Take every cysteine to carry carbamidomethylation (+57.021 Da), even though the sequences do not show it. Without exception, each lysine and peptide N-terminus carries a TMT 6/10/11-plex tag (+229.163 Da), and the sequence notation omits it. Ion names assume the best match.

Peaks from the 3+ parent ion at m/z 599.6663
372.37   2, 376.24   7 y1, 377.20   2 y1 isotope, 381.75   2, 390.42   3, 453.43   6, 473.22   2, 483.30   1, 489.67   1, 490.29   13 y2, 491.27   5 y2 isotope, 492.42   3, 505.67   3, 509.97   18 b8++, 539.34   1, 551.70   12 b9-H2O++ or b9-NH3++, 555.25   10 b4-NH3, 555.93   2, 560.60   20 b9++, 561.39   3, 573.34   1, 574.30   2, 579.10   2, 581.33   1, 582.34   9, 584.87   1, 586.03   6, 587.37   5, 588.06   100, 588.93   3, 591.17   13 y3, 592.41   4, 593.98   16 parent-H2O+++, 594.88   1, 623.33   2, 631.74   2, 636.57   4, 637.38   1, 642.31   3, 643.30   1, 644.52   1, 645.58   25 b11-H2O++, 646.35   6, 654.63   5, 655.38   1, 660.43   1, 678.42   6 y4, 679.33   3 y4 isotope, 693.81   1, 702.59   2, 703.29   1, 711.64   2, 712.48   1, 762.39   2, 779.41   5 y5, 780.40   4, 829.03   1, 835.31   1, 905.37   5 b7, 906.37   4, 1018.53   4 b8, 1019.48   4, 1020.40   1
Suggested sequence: GGDLFDAITSTNK
Confidence: 99%
Chemical formula: C73[13C]8H131N17[15N]2O26; Calculated mass: 1795.9722 Da; Mass error: +2.7 ppm; Intensity explained: 43%; Bond coverage: 6 of 12; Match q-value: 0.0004; From protein: Serine/threonine-protein kinase DCLK1 (DCLK1, O15075); Location: 470-482; Neutral mass: 1795.977 Da; Order not shown by the fragments: G1-A7

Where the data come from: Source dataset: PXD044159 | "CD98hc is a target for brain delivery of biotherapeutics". Sample: Homo sapiens. Digestion of the proteins employed trypsin. MS2 spectra: CID, acquired on Orbitrap Fusion. Fragment tolerance: 0.5 m/z.